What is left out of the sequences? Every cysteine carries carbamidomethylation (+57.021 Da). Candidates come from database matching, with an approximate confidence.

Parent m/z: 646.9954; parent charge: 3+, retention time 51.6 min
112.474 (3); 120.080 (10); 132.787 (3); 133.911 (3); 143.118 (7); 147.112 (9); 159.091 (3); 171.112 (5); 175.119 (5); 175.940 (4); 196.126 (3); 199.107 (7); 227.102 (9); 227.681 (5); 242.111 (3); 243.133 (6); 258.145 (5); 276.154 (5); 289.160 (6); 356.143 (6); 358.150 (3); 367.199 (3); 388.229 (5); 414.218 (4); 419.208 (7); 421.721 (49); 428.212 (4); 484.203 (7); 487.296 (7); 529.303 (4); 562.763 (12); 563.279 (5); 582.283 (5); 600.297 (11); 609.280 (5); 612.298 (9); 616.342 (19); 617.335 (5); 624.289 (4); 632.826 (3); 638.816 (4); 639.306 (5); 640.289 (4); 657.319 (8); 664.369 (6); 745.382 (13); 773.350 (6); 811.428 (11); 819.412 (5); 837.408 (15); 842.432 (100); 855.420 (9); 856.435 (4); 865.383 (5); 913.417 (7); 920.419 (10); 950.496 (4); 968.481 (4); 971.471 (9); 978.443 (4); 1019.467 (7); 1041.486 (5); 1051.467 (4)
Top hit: NPSTSLGPTLEPEEVVNR
Match confidence: almost certain
Could also be: none
Mods: none
Monoisotopic mass: 1937.9694 Da
Precursor error: -2.6 ppm
Bond coverage: 11 of 17
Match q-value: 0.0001
From protein: Estradiol 17-beta-dehydrogenase 11 (HSD17B11, Q8NBQ5)
Position in protein: 228-245
Ion assignments:
143.118	int(LG-CO)
171.112	int(LG)
175.119	y1
199.107	int(PT)
227.102	int(EP)
243.133	int(LE)
258.145	int(SLG)
289.160	y2
356.143	int(EPE)
388.229	y3
421.721	y7++
487.296	y4
582.283	b6-H2O
600.297	b6
616.342	y5
632.826	y11-H2O++
639.306	b7-H2O
640.289	b7-NH3
657.319	b7
745.382	y6
837.408	b9-H2O
842.432	y7
855.420	b9
950.496	b10-H2O
971.471	y8

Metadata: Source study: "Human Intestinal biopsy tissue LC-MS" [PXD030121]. Taxonomy: Homo sapiens. Recorded for this sample: material: colon biopsy tissue; clinical group: severe ulcerative colitis; treatment: none (no infliximab history). Enzymatic digestion was performed using trypsin. Instrument used: Orbitrap Exploris 480. Fragmentation used: HCD.